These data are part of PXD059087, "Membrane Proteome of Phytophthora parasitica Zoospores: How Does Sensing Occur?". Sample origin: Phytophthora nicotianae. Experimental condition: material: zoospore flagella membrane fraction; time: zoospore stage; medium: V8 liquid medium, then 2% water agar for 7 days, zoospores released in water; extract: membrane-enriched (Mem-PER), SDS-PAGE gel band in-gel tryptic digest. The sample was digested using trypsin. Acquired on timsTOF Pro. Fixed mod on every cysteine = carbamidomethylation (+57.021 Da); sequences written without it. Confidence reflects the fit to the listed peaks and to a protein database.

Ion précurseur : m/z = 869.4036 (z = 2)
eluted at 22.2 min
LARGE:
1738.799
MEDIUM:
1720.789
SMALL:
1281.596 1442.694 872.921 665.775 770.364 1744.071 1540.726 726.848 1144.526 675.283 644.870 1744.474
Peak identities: 665.78 b12-NH3++
ID: EASGIHDCTFQTIMK
Assignment confidence: 0.60
Precursor neutral mass: 1736.793 Da